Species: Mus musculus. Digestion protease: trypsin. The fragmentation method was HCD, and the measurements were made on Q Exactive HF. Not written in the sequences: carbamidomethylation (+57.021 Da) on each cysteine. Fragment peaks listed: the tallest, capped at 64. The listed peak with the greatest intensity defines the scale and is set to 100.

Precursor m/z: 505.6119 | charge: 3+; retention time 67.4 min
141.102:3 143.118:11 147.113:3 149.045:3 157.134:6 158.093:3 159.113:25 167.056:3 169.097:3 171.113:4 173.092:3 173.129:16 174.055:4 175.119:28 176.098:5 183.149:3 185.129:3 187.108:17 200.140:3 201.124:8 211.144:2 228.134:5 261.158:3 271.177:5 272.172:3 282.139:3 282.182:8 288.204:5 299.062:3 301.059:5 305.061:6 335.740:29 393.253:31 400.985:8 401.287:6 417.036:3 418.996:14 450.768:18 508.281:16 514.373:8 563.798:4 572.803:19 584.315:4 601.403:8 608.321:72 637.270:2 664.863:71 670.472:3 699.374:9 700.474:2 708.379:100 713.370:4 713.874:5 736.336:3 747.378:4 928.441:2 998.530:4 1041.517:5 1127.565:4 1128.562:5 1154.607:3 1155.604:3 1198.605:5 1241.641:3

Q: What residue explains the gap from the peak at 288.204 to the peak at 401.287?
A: The step is 113.083; leucine or isoleucine (L/I) has residue mass 113.084 and matches it.

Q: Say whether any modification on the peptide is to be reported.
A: No, none.

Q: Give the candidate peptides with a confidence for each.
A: VSLAEDDDRLIIR
Posterior probability: 99%

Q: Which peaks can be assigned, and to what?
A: y(1) 175.119 | y(2) 288.204 | y(3) 401.287 | y(4) 514.373 | y(5) 670.472 | y(5)++ 335.740 | y(6)++ 393.253 | y(7)++ 450.768 | y(8)++ 508.281 | y(9)++ 572.803 | y(10)++ 608.321 | y(11)++ 664.863 | y(12)++ 708.379 | b(2) 187.108 | y(1)-NH3 158.093 | y(2)-NH3 271.177 | y(8)-NH3 998.530 | y(9)-NH3 1127.565 | y(9)-H2O++ 563.798 | y(10)-NH3 1198.605 | y(12)-H2O++ 699.374 | b(2)-H2O 169.097 | b(3)-H2O 282.182 | a(2) 159.113 | int. LA-CO 157.134 | int. SL-CO 173.129 | int. LA 185.129 | int. SL 201.124 | y(9)-NH3 13C 1128.562

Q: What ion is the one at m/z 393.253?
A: m/z 393.253 is y(6)++: the last 6 residues (DRLIIR), charge 2+.

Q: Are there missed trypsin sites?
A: n = 1; after R9.

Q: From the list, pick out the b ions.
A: b2.

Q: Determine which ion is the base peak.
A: m/z 708.379 represents y(12)++, namely the last 12 residues (SLAEDDDRLIIR), charge 2+.